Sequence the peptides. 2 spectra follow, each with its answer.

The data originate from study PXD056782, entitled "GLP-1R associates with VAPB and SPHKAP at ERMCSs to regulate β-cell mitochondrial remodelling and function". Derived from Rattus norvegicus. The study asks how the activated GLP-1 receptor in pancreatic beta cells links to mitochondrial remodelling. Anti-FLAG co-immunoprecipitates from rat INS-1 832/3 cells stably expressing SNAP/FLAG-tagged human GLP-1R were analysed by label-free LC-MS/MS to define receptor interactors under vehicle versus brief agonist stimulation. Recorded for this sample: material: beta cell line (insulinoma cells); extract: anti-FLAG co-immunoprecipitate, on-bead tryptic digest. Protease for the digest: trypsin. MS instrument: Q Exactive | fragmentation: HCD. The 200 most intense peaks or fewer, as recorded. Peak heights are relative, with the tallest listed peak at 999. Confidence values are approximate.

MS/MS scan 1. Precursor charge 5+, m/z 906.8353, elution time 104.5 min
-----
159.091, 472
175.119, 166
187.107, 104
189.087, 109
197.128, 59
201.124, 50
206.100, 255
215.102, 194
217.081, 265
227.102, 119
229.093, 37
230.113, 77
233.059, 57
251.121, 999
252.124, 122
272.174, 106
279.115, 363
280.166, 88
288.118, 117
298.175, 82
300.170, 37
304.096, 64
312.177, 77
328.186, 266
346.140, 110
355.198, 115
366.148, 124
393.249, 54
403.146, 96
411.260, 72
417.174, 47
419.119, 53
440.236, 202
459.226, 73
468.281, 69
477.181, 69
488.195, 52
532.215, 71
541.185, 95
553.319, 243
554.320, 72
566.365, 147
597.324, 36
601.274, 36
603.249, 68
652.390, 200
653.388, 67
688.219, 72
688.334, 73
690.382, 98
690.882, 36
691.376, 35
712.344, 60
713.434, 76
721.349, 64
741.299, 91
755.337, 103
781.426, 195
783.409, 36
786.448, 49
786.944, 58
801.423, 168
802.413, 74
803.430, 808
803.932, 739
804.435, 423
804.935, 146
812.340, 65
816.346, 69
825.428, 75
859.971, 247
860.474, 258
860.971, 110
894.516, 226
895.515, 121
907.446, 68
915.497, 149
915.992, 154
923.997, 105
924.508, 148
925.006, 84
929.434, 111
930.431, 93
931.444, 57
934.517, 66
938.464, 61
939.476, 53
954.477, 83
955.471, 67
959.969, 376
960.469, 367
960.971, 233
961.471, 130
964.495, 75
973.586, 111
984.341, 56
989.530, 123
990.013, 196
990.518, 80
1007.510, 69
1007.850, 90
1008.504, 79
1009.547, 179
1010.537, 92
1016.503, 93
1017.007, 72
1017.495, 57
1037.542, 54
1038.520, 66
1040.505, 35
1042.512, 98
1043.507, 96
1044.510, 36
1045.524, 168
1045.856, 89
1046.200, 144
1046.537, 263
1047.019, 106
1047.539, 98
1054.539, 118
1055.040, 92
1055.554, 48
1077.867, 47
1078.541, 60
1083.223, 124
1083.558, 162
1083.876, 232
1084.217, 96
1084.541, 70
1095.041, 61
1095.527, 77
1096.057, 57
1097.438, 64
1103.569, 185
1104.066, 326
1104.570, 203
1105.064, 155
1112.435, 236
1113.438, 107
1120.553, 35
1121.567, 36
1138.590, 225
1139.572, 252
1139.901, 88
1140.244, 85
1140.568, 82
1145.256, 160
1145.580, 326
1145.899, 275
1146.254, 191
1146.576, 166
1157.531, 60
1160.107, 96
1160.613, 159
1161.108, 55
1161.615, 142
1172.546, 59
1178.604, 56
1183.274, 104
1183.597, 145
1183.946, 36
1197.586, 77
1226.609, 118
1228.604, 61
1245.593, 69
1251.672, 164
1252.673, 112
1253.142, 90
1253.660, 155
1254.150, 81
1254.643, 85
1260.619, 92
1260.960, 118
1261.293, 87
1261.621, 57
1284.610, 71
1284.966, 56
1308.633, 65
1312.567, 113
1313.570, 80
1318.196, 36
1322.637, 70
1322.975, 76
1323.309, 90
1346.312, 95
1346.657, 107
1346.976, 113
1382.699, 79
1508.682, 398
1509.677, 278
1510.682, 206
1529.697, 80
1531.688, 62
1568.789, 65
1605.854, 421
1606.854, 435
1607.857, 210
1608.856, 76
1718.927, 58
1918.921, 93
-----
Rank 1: MFSEADACELWIDEKEQWLNNMQIPEKLEDLEVIQHR
Chance of being right: 99%
Peak identities:
251.121,a2
803.430,y13^2
803.932,y13^2 iso1
159.091,imm(W)
1606.854,y13 iso1
804.435,y13^2 iso2
1605.854,y13
279.115,b2
1145.580,y27^3 iso1
1104.066,y18^2 iso1
217.081,internal SE
1046.537,y25^3 iso3
860.474,y14^2 iso1
859.971,y14^2
553.319,y4
894.516,y7
1138.590,y9
1607.857,y13 iso2
1104.570,y18^2 iso2
440.236,y3
652.390,y5
781.426,y6
1103.569,y18^2
1009.547,y8
1045.524,y25^3
175.119,y1
1251.672,y10
1083.558,y26^3 iso1
1145.256,y27^3
1160.613,y19^2 iso1
1105.064,y18^2 iso3
915.992,y15-NH3^2 iso1
915.497,y15-NH3^2
804.935,y13^2 iso3
1046.200,y25^3 iso2
1161.615,y19^2 iso3
1083.223,y26^3
366.148,b3
989.530,y16^2
252.124,a2 iso1
895.515,y7 iso1
227.102,internal PE
288.118,internal SEA
355.198,internal PEK
1252.673,y10 iso1
860.971,y14^2 iso2
346.140,internal CEL
189.087,internal SE-CO
272.174,internal LW-CO
923.997,y15^2
690.382,y11^2
403.146,internal SEAD
1160.107,y19^2
1253.142,y20^2
1045.856,y25^3 iso1
312.177,y2
1608.856,y13 iso3
554.320,y4 iso1
477.181,b4-H2O
468.281,internal IPEK
653.388,y5 iso1
304.096,internal ACE
1097.438,b10
1095.041,y18-NH3^2
1718.927,y14
233.059,internal CE
984.341,b9
1161.108,y19^2 iso2
1037.542,y17-H2O^2
488.195,internal NNMQ
300.170,internal LW
229.093,internal NN
597.324,internal PEKLE
690.882,y11^2 iso1
1121.567,y9-NH3
1120.553,y9-H2O

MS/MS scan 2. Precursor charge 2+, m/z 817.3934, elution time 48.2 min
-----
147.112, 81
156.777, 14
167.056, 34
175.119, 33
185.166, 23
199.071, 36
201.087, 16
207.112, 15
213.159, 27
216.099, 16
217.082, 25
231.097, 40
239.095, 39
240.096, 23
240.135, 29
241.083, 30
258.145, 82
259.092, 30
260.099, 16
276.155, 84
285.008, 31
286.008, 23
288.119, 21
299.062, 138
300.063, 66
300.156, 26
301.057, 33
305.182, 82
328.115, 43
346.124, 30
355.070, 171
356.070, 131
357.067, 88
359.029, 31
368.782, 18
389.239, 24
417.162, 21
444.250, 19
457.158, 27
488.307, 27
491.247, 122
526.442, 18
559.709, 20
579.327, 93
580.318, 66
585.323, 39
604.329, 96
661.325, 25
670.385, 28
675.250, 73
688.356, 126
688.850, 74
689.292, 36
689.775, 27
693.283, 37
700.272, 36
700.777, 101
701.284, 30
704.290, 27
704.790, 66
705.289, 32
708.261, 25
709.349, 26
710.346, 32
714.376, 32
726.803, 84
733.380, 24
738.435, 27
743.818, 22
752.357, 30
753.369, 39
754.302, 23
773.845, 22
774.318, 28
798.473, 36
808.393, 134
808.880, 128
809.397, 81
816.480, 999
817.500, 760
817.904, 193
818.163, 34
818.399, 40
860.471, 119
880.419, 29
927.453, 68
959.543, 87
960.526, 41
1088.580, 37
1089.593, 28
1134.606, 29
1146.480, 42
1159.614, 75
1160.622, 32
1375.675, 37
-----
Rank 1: EESEAEVKEDVIEK
Chance of being right: 99%
Peak identities:
808.393,precursor-H2O^2
808.880,precursor-NH3^2
688.356,y12^2
860.471,y7
959.543,y8
276.155,y2
258.145,y2-H2O
147.112,y1
1159.614,y10
675.250,b6
580.318,y10^2
328.115,b3-H2O
1146.480,b10
231.097,a2
585.323,y5-H2O
1088.580,y9
1160.622,y10 iso1
259.092,b2
346.124,b3
241.083,b2-H2O
1089.593,y9 iso1
774.318,b7
457.158,b4-H2O
488.307,y4
300.156,internal AEV
389.239,y3
288.119,internal SEA
417.162,internal ESEA